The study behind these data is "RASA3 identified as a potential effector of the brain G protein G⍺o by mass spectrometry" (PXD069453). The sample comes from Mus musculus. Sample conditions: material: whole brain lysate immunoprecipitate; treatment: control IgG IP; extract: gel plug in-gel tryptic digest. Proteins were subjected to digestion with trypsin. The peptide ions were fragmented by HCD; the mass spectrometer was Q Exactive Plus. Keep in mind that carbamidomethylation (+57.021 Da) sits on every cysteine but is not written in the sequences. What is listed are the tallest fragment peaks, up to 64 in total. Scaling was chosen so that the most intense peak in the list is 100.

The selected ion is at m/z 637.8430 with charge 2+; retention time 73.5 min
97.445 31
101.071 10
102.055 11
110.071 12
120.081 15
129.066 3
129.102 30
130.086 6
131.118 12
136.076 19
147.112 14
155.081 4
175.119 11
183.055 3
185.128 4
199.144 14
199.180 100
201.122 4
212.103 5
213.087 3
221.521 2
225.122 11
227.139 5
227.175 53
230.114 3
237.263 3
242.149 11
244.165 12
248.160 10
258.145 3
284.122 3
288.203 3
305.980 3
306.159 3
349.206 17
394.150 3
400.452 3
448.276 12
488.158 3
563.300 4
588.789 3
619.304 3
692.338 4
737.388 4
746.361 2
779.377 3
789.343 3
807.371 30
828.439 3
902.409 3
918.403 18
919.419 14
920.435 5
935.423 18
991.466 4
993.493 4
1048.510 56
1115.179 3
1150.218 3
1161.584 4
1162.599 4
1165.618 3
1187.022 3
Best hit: IILQDEDVTTK 99%
Modified residues: none
Calculated monoisotopic mass: 1273.6765 Da
Share of listed intensity explained: 62%
Bonds covered: 10 of 10
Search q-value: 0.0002
From protein: Plexin-A1 (Plxna1, P70206)
Location: 1564-1574
Taxon: Mus musculus
Residues whose order the peaks leave open: none
Fragment assignments:
- 101.071: imm Q
- 102.055: imm E
- 129.102: y1-H2O
- 130.086: y1-NH3
- 147.112: y1
- 199.180: a2
- 201.122: int. VT
- 227.175: b2
- 242.149: int. LQ
- 248.160: y2
- 349.206: y3
- 448.276: y4
- 488.158: int. QDED
- 563.300: y5
- 692.338: y6
- 789.343: y7-H2O
- 807.371: y7
- 918.403: y8-NH3
- 935.423: y8
- 1048.510: y9
- 1161.584: y10